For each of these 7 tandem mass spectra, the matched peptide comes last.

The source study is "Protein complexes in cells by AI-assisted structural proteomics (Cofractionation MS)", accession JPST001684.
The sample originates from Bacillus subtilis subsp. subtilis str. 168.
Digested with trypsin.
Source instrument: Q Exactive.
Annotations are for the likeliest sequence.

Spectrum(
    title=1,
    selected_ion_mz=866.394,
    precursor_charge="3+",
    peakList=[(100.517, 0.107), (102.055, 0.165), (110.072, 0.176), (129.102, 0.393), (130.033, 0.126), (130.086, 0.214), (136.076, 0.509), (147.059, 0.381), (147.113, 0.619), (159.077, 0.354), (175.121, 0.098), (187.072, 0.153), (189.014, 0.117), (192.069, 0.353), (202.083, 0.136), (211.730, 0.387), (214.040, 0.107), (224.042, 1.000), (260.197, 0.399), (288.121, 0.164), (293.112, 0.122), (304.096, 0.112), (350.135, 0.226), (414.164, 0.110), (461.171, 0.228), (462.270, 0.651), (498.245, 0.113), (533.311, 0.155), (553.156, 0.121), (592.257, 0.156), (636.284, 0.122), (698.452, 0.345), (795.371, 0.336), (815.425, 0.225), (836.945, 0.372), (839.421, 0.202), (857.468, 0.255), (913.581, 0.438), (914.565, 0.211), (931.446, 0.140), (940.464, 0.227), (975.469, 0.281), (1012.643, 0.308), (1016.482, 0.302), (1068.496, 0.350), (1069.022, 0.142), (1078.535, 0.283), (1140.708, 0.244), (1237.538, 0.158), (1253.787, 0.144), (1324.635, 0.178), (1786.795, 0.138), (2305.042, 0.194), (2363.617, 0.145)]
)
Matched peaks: y1 +K at 147.11, y4 +GMY at 498.25, y7 +VQN at 839.42, y12 at 1324.64, y14(2+) +HQ at 795.37, y18(2+) at 975.47, y19(2+) +W at 1068.50, b2 +TG at 159.08, b3 +E at 288.12, y1-H2O at 129.10, y1-NH3 at 130.09, y17-NH3(2+) at 931.45, E immonium at 102.06, H immonium at 110.07, Y immonium at 136.08
First choice: TGEC[+71.0371]WAFAAHQNGQSVVQNGMYK, 90%

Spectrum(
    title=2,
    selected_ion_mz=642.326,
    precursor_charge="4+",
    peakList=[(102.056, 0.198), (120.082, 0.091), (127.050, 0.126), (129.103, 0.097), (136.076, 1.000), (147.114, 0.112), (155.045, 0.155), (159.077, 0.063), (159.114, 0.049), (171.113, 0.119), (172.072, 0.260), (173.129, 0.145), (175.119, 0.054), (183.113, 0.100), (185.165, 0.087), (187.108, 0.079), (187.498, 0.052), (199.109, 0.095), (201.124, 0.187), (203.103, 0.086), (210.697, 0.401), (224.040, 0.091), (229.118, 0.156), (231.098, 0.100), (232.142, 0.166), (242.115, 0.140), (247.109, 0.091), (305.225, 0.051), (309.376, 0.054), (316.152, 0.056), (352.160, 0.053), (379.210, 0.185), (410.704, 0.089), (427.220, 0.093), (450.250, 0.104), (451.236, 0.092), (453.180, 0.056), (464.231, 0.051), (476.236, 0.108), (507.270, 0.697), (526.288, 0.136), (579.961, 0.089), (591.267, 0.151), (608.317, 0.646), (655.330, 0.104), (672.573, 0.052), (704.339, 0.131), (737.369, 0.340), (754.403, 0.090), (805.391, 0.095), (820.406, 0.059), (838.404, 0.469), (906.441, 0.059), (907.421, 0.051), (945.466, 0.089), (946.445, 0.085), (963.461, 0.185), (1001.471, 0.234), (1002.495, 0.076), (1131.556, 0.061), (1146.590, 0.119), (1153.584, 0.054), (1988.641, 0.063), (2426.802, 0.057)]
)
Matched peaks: y1 +K at 147.11, y4 +EAE at 476.24, y5 +D at 591.27, y6 +L at 704.34, y7 +T at 805.39, y8 +T at 906.44, y9 +G at 963.46, b2 +IS at 201.12, b3 +D at 316.15, b10 at 1146.59, y1-H2O at 129.10, y9-H2O at 945.47, y9-NH3 at 946.45, y11-H2O at 1131.56, y19-NH3(2+) at 1002.50, b2-H2O at 183.11, a2 at 173.13, E immonium at 102.06
First choice: ISDVMTKEELVTASVGTTLDEAEK, 90%
Theoretical neutral mass: 2565.2731 Da | Matched intensity: 22% | Order not fixed by the main ion series: I1-S2, V4-L10, V11-V15, E21-E23

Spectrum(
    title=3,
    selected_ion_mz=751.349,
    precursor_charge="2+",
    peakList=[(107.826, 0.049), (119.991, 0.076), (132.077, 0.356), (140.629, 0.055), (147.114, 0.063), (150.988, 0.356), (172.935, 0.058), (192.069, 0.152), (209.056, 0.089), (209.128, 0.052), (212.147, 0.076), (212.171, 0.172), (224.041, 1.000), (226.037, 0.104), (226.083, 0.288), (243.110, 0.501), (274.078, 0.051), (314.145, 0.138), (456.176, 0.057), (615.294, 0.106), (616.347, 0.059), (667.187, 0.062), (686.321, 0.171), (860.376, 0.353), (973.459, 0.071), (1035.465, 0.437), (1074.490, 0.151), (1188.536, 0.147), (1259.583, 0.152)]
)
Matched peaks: y1 +K at 147.11, y5 at 615.29, y6 +A at 686.32, y7 +C[+71.0371] at 860.38, y8 +I at 973.46, y9 +T at 1074.49, y10 +N at 1188.54, y11 +A at 1259.58, b2 +NQ at 243.11, b3 +A at 314.15, b2-NH3 at 226.08
First choice: NQANTIC[+71.0371]AHMAEK, 90%

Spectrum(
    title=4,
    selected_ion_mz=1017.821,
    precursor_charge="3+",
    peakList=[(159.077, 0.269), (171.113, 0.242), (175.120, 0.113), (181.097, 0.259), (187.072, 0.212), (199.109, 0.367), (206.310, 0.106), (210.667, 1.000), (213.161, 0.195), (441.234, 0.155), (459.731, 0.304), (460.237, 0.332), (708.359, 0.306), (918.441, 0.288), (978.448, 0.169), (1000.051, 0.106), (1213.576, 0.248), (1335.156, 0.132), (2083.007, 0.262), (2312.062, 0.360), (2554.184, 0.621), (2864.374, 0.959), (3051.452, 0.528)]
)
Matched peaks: y1 +R at 175.12, y7 at 918.44, y7(2+) at 459.73, y12(2+) at 708.36, y18 at 2083.01, y20 +ND at 2312.06, y22 +EL at 2554.18, b2 +GE at 187.07, y10-H2O at 1213.58, a2 at 159.08, precursor at 3051.45, int EPTL at 441.23
First choice: GEPTLELNDKGGYFDLAPTDLGENC[+71.0371]RR, 90%

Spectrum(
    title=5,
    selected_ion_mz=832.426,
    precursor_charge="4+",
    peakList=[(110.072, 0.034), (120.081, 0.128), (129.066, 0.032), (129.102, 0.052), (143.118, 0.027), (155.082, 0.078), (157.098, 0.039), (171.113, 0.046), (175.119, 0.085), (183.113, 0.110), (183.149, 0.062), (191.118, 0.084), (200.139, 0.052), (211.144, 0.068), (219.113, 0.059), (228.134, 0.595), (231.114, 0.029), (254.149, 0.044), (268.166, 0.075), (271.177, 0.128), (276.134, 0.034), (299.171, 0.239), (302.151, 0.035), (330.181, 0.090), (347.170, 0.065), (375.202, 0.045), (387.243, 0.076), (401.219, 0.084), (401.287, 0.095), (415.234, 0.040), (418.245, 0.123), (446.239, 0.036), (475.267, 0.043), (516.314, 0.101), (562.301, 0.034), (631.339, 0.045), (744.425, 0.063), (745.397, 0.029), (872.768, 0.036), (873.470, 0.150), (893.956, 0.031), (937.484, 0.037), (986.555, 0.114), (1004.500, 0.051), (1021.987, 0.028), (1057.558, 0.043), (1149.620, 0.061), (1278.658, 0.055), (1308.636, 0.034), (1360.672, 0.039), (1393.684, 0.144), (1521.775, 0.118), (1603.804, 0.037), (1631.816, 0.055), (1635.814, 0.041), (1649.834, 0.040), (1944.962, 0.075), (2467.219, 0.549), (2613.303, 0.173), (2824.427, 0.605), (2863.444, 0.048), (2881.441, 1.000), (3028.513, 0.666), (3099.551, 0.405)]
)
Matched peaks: y1 +R at 175.12, y3 +LL at 401.29, y4 +D at 516.31, y5 +D at 631.34, y6 +I at 744.43, y7 +E at 873.47, y8 +I at 986.56, y9 +Y at 1149.62, y10 +E at 1278.66, y11 +D at 1393.68, y12 +K at 1521.78, y13 +Q at 1649.83, y14(2+) +H at 893.96, y16 +SA at 1944.96, y21 at 2467.22, y24 +PLF at 2824.43, y25 +G at 2881.44, y26 +F at 3028.51, y27 +A at 3099.55, b2 +AG at 129.07, b3 +V at 228.13, b4 +A at 299.17, b5 +F at 446.24, y2-NH3 at 271.18, y13-H2O at 1631.82, y17-NH3(2+) at 1021.99, y25-H2O at 2863.44, a3 at 200.14, a5 at 418.25, int GV-CO at 129.10, int VA-CO at 143.12, int GP at 155.08, int GV at 157.10, int VA at 171.11, int PL-CO at 183.15, int AF-CO at 191.12, int PL at 211.14, int AF at 219.11, int GPL at 268.17, int AFG at 276.13, int FGP at 302.15, int GVAF at 375.20, int FGPL at 415.23, H immonium at 110.07, F immonium at 120.08
First choice: AGVAFGPLFPGRPDSAHQKDEYIEIDDLLR, 99%
Theoretical neutral mass: 3325.6731 Da | Matched intensity: 86% | Order not fixed by the main ion series: A1-G2, P7-F9, P10-D14, S15-A16

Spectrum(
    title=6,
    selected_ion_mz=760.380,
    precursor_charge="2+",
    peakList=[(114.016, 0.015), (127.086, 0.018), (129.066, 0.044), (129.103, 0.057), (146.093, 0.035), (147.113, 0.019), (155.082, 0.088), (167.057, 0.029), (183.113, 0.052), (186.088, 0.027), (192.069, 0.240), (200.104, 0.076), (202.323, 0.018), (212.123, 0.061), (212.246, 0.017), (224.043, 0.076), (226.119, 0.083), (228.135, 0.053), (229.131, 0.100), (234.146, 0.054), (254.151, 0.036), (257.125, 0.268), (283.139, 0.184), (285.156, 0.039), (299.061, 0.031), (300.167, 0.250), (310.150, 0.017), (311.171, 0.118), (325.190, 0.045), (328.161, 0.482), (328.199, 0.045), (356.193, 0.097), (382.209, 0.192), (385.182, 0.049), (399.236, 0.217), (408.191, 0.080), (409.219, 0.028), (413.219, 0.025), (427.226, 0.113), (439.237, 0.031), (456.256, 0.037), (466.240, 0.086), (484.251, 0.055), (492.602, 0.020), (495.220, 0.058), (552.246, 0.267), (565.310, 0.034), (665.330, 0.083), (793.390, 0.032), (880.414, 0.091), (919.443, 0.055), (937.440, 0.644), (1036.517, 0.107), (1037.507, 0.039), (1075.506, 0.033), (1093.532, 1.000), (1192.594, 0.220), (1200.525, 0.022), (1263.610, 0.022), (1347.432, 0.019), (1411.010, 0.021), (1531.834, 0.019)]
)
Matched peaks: y1 +K at 147.11, y2 +S at 234.15, y3 +C[+71.0371] at 408.19, y4 +S at 495.22, y5 +G at 552.25, y6 +L at 665.33, y7 +Q at 793.39, y8 +S at 880.41, y9 +G at 937.44, y10 +V at 1036.52, y11 +G at 1093.53, y12 +V at 1192.59, b2 +AG at 129.07, b3 +A at 200.10, b4 +G at 257.13, b5 +A at 328.16, b6 +V at 427.23, b7 +G at 484.25, y1-H2O at 129.10, y9-H2O at 919.44, b5-H2O at 310.15, b6-H2O at 409.22, b7-H2O at 466.24, b8-H2O at 565.31, a4 at 229.13, a5 at 300.17, a6 at 399.24, a7 at 456.26, int GAG at 186.09, int GAV at 228.14, int GAVG at 285.16
First choice: AGAGAVGVGSQLGSC[+71.0371]SK, 90%

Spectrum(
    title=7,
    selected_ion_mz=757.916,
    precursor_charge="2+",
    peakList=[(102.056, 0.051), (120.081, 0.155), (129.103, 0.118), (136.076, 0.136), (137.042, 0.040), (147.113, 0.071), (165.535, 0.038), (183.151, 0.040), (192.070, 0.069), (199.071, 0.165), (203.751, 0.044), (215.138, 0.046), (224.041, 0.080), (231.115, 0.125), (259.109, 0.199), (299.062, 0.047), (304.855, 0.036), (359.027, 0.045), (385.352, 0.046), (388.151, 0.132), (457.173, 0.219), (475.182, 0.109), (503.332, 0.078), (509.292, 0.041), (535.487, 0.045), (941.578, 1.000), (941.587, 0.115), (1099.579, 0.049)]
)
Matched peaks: y4 at 503.33, y8 at 941.58, b2 +[Gln->pyro-Glu]-QF at 259.11, b3 +E at 388.15, b4 +S at 475.18, b4-H2O at 457.17, a2 at 231.12, E immonium at 102.06, F immonium at 120.08
First choice: [Gln->pyro-Glu]-QFESVPELVSLKR, 90%
Theoretical neutral mass: 1513.8140 Da | Matched intensity: 62% | Order not fixed by the main ion series: Q1-F2, P6-V9, S10-R13